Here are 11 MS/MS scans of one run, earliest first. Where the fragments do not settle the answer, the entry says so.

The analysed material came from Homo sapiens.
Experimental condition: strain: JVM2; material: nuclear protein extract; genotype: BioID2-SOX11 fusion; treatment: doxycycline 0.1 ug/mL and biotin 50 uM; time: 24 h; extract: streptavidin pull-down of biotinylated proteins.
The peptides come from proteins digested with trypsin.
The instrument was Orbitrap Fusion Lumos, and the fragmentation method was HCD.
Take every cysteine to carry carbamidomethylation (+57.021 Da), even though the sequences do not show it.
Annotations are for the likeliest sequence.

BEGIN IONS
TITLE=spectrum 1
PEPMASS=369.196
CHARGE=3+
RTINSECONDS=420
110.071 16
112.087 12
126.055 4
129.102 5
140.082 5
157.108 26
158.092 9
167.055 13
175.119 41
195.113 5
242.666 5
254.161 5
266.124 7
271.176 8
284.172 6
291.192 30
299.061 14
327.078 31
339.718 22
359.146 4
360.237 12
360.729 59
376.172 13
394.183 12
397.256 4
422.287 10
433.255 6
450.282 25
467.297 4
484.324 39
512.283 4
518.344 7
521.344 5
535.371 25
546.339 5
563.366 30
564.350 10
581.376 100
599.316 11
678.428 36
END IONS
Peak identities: {"284.17": "y2", "397.26": "y3", "512.28": "y4", "599.32": "y5", "266.12": "b2", "394.18": "b3", "129.10": "y1-H2O", "376.17": "b3-H2O", "110.07": "imm(H)"}
Match: HQQLSDLHK
Estimated confidence: high
Runners-up: none
Bond coverage: 6 of 8

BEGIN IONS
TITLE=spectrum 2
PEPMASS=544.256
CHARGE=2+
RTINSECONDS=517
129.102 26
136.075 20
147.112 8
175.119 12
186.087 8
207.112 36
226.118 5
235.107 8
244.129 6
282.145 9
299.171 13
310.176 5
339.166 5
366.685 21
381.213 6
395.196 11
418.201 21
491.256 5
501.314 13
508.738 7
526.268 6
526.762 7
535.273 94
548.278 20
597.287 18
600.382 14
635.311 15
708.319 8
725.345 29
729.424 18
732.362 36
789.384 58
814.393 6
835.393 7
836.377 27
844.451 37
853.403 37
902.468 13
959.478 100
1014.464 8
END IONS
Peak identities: {"147.11": "y1", "310.18": "y2", "381.21": "y3", "597.29": "y5", "725.35": "y6", "853.40": "y7", "508.74": "y8^2", "235.11": "b2", "129.10": "y1-H2O", "708.32": "y6-NH3", "835.39": "y7-H2O", "836.38": "y7-NH3", "418.20": "y7-H2O^2", "207.11": "a2", "136.08": "imm(Y)"}
Match: AYQQSEAYK
Estimated confidence: very high
Runners-up: none
Bond coverage: 7 of 8 | Protein's organism: Homo sapiens
Probable co-eluting peptide: QGLGPSGTSGAR/2 at m/z 544.28, with y1 175.12, b2 186.09, b3 299.17, y5 491.26, y6 548.28, y7 635.31, y8 732.36, y9 789.38, y10 902.47

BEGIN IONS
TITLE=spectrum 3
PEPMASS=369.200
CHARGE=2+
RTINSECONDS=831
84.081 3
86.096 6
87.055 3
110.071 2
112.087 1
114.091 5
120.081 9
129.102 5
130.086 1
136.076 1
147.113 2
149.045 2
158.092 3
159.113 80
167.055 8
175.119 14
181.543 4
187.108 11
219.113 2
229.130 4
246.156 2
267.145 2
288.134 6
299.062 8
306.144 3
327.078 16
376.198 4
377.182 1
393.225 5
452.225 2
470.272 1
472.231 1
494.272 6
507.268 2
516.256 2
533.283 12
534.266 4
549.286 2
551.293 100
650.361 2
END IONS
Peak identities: {"175.12": "y1", "246.16": "y2", "393.23": "y3", "494.27": "y4", "551.29": "y5", "650.36": "y6", "187.11": "b2", "158.09": "y1-NH3", "229.13": "y2-NH3", "376.20": "y3-NH3", "533.28": "y5-H2O", "534.27": "y5-NH3", "267.15": "y5-H2O^2", "159.11": "a2", "219.11": "int. FA", "288.13": "int. GTF-H2O", "306.14": "int. GTF", "377.18": "int. GTFA", "112.09": "imm(R-NH3)", "120.08": "imm(F)"}
Match: SVGTFAR
Estimated confidence: very high
Runners-up: none
Bond coverage: 6 of 6 | Protein's organism: Homo sapiens

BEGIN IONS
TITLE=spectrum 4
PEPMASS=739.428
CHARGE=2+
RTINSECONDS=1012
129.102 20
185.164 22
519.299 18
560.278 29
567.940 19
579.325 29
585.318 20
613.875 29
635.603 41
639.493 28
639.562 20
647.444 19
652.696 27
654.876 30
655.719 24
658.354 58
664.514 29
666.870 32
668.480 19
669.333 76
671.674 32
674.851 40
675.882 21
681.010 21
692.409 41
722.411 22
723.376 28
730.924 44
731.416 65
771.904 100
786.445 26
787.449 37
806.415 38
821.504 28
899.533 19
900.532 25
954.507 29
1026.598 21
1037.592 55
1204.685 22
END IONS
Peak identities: {"658.35": "y6", "786.45": "y7", "899.53": "y8", "579.33": "b6", "692.41": "b7", "129.10": "y1-H2O", "900.53": "b9-NH3"}
Match: GIGTLHLKPTANQK
Estimated confidence: low
Runners-up: none

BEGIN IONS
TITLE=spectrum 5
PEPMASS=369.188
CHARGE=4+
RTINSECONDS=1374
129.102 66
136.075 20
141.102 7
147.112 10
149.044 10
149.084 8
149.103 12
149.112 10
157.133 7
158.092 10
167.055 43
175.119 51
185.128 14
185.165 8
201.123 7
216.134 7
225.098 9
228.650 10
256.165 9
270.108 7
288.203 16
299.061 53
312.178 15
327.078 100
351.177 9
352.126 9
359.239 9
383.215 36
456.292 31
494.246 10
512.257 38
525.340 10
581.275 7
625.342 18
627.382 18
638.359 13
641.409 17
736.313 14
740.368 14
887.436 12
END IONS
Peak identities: {"175.12": "y1", "312.18": "y2", "383.22": "y3", "512.26": "y4", "625.34": "y5", "740.37": "y6", "887.44": "y7", "201.12": "b2", "158.09": "y1-NH3", "494.25": "y4-H2O"}
Match: ISKEEFDLEAHR
Estimated confidence: very high
Runners-up: none
Bond coverage: 8 of 11 | Protein's organism: Homo sapiens

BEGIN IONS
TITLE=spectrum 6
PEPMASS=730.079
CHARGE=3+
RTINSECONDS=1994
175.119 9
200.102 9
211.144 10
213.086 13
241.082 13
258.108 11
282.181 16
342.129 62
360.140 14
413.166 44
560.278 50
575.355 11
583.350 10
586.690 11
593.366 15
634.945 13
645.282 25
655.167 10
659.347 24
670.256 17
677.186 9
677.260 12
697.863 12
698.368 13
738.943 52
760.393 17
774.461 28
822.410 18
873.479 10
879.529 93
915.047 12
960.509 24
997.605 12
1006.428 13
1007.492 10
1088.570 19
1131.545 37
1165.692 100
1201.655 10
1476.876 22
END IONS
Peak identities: {"997.61": "y9", "1165.69": "y11", "583.35": "y11^2", "1476.88": "y14", "738.94": "y14^2", "774.46": "y15^2", "879.53": "y17^2", "915.05": "y18^2", "360.14": "b3", "241.08": "b2-H2O", "342.13": "b3-H2O", "413.17": "b4-H2O", "211.14": "int. PL", "282.18": "int. APL", "593.37": "int. PLAPTI"}
Match: [Acetyl]-SETAPLAPTIPAPAEKTPVKK
Estimated confidence: high
Runners-up: none
Bond coverage: 6 of 20 | Protein's organism: Homo sapiens

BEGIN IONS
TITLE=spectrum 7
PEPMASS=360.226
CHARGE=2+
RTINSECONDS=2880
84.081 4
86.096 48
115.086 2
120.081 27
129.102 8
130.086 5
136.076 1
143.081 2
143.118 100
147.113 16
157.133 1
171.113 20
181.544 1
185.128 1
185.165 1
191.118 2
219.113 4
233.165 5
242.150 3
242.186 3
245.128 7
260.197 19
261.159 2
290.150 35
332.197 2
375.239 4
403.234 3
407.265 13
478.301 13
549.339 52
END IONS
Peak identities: {"147.11": "y1", "260.20": "y2", "407.27": "y3", "478.30": "y4", "549.34": "y5", "171.11": "b2", "242.15": "b3", "129.10": "y1-H2O", "130.09": "y1-NH3", "242.19": "y2-H2O", "143.12": "a2", "115.09": "int. AA-CO", "143.08": "int. AA", "157.13": "int. LA-CO", "185.13": "int. LA", "191.12": "int. AF-CO", "219.11": "int. AF", "233.17": "int. FL-CO", "261.16": "int. FL", "290.15": "int. AAF", "332.20": "int. AFL", "403.23": "int. LAAF", "84.08": "imm(K-NH3)", "86.10": "imm(L/I)", "120.08": "imm(F)"}
Match: GLAAFLK
Estimated confidence: very high
Runners-up: none
Bond coverage: 5 of 6 | Protein's organism: Homo sapiens

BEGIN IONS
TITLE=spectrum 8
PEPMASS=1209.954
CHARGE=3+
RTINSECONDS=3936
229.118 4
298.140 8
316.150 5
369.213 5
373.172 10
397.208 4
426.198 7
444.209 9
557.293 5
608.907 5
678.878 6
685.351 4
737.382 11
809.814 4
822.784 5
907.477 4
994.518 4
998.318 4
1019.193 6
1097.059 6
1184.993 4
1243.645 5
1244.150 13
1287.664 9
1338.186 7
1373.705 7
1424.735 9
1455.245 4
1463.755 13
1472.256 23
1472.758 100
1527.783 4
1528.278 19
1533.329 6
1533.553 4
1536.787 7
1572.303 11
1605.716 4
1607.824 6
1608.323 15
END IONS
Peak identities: {"737.38": "y7", "994.52": "y10", "1243.65": "y24^2", "1472.26": "y29^2", "229.12": "b2", "316.15": "b3", "557.29": "b6", "685.35": "b7", "1463.76": "y29-NH3^2", "1527.78": "y30-NH3^2", "298.14": "b3-H2O", "397.21": "b4-H2O", "369.21": "int. PAIS", "373.17": "int. DSVA", "1244.15": "y24^2 isotope"}
Match: IDSVAAQPTATSPVVYTRPAISSFSSSGIGFGESLK
Estimated confidence: low
Runners-up: none

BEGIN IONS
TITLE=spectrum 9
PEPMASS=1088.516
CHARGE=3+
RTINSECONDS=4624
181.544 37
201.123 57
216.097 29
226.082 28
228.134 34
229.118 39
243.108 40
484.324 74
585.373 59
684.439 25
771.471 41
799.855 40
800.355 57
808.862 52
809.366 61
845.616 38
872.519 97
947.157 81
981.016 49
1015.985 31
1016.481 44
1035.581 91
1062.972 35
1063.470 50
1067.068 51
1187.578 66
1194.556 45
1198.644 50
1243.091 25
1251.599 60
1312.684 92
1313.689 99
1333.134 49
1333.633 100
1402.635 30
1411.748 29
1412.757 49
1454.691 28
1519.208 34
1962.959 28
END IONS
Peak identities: -
Match: unknown

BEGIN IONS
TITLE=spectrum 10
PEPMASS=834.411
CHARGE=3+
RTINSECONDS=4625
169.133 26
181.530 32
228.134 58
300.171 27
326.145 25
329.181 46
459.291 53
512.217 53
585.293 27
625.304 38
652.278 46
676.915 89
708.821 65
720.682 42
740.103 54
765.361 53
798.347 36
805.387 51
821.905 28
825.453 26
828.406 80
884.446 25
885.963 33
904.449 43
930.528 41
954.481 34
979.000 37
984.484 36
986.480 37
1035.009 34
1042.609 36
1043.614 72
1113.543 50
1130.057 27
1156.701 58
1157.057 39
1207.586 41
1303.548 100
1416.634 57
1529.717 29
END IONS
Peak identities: {"585.29": "y4", "1303.55": "y10", "652.28": "y10^2", "1416.63": "y11", "708.82": "y11^2", "1529.72": "y12", "765.36": "y12^2", "821.91": "y13^2", "986.48": "y16^2", "1130.06": "y19^2", "954.48": "b9-H2O", "828.41": "parent-H2O^3"}
Match: QNSSLSEIILISCENDLHLCR
Estimated confidence: high
Runners-up: none
Bond coverage: 7 of 20 | Protein's organism: Homo sapiens

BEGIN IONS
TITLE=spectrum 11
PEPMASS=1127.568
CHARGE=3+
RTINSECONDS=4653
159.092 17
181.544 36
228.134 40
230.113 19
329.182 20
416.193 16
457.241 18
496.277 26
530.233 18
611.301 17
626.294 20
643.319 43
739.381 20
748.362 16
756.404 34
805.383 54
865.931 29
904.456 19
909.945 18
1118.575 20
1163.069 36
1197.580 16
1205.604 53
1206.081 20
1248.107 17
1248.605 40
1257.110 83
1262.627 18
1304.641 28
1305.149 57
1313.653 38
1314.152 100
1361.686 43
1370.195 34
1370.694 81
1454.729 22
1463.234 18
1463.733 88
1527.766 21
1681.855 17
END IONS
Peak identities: -
Match: no reliable match